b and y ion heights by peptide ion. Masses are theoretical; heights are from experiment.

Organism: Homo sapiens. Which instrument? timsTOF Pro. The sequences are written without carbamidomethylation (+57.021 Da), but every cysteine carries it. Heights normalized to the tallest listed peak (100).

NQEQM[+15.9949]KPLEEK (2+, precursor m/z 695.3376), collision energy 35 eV
615.335;100% y(5),243.109;86% b(2),372.151;82% b(3),500.210;82% b(4),405.198;74% y(3),647.245;68% b(5),775.340;68% b(6),276.155;62% y(2),743.430;59% y(6),1018.524;58% y(8)
518.282;55% y(4),890.465;51% y(7),985.477;51% b(8),1147.566;51% y(9),1114.520;39% b(9),872.393;24% b(7)

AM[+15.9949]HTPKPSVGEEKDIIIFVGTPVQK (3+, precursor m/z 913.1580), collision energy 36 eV
629.362;100% y(6),704.848;75% b(13)^2,471.293;69% y(4),728.430;68% y(7),576.279;63% b(11)^2,572.340;58% y(5),1134.091;53% b(21)^2,1141.144;52% y(21)^2,457.186;49% b(4),640.801;48% b(12)^2
729.440;48% y(13)^2,1191.668;44% y(22)^2,1055.056;44% b(19)^2,931.988;43% b(17)^2,1028.570;42% y(19)^2,356.139;41% b(3),875.446;41% b(16)^2,818.904;40% b(15)^2,1005.522;40% b(18)^2,988.583;37% y(9)
1280.594;34% b(12),275.171;28% y(2),875.499;25% y(8),1101.667;25% y(10),762.362;22% b(14)^2,682.334;20% b(6),1329.778;19% y(12),858.483;8% y(15)^2

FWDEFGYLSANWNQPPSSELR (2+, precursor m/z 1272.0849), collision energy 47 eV
417.246;100% y(3),785.415;92% y(7),688.362;73% y(6),449.182;62% b(3),913.474;48% y(8),334.155;46% b(2),504.278;46% y(4),782.314;43% b(6),1058.462;42% b(8),1485.708;39% y(13)
1327.639;34% y(11),725.293;31% b(5),578.225;27% b(4),945.378;25% b(7),1027.517;22% y(9),1145.494;21% b(9)

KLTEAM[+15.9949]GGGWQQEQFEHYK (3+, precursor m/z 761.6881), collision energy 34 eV
716.830;100% b(13)^2,690.349;86% b(6),804.392;86% b(8),861.413;84% b(9),310.176;78% y(2),618.786;78% y(9)^2,723.346;73% y(5),447.235;71% y(3),906.394;71% y(15)^2,1068.976;71% b(18)^2
343.234;66% b(3),747.371;64% b(7),851.405;60% y(6),980.447;41% y(7),1047.493;29% b(10),576.278;28% y(4),870.875;28% y(14)^2,1175.551;13% b(11)

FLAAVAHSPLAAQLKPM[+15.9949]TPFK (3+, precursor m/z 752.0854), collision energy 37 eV
729.413;100% y(13)^2,736.370;99% y(6),841.458;70% y(15)^2,294.181;67% y(2),432.736;66% y(7)^2,1360.766;64% y(12),997.548;64% y(19)^2,575.324;61% b(12)^2,1007.567;58% b(10),588.826;57% y(10)^2
695.896;57% b(14)^2,1054.572;57% b(20)^2,261.160;52% b(2),391.234;50% y(3),926.511;49% y(17)^2,332.197;48% b(3),639.354;47% b(13)^2,504.287;47% b(10)^2,489.278;44% y(8)^2,894.483;44% b(9)
573.340;44% b(6),1277.700;41% b(13),403.234;41% b(4),624.344;41% y(11)^2,876.977;40% y(16)^2,680.886;39% y(12)^2,502.302;39% b(5),1247.682;38% y(11),539.806;37% b(11)^2,864.465;37% y(7)
772.929;36% y(14)^2,797.430;35% b(8),932.511;33% b(18)^2,962.030;32% y(18)^2,1390.784;30% b(14),1105.607;29% y(9),492.282;25% y(4),710.398;24% b(7),977.549;19% y(8),1078.604;19% b(11)
1457.818;19% y(13),639.317;8% y(5),1149.641;8% b(12),1176.645;7% y(10)

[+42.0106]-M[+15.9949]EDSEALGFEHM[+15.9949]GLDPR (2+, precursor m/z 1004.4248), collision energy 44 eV
272.172;100% y(2),721.234;28% b(6),434.123;25% b(3),557.304;22% y(5),704.340;19% y(6),841.398;19% y(7),521.155;18% b(4),891.340;16% b(8),1287.615;15% y(11),1117.510;14% y(9)
650.197;14% b(5),834.319;13% b(7),970.441;9% y(8),1174.531;7% y(10),1358.652;3% y(12)

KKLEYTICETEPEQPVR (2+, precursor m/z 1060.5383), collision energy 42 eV
1084.527;100% y(9),257.197;92% b(2),371.240;87% y(3),725.394;86% y(6),370.281;71% b(3),662.387;71% b(5),1165.592;71% b(9),854.437;62% y(7),763.435;59% b(6),499.299;44% y(4)
499.324;33% b(4)

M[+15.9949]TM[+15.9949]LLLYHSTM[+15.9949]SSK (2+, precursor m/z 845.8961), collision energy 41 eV
622.294;100% b(5),1122.532;51% b(9),793.351;40% y(7),1035.500;39% b(8),468.212;34% y(4),509.210;32% b(4),656.292;31% y(6),1069.498;28% y(9),735.378;21% b(6),956.414;21% y(8)
249.090;16% b(2),1182.582;15% y(10),898.441;14% b(7),1295.666;14% y(11),396.126;14% b(3),569.260;6% y(5)

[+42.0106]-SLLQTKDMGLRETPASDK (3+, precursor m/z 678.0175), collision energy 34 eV
895.459;100% y(16)^2,585.324;86% b(5),713.419;84% b(6),707.872;83% b(12)^2,480.247;74% b(8)^2,943.470;73% b(17)^2,747.352;72% y(7),838.917;72% y(15)^2,356.218;64% b(3),758.395;64% b(13)^2
243.134;54% b(2),806.922;52% b(14)^2,842.440;44% b(15)^2,828.446;26% b(7)

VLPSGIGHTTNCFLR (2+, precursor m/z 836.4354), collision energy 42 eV
761.430;100% b(8),310.213;97% b(3),567.350;80% b(6),288.203;76% y(2),911.440;73% y(7),1459.711;72% y(13),1105.521;66% y(9),454.266;60% b(5),709.345;52% y(5),595.302;49% y(4)
624.372;48% b(7),1218.605;45% y(10),1048.499;43% y(8),810.393;40% y(6),1362.658;30% y(12),1275.626;12% y(11)

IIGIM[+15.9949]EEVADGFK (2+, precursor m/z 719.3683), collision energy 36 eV
284.197;100% b(3),351.203;84% y(3),294.181;72% y(2),227.175;64% b(2),894.420;59% y(8),537.267;47% y(5),397.281;46% b(4),765.378;42% y(7),466.230;37% y(4),636.335;37% y(6)
972.507;36% b(9),673.359;31% b(6),1211.561;31% y(11),1041.456;29% y(9),1087.534;21% b(10),544.316;19% b(5),802.401;18% b(7)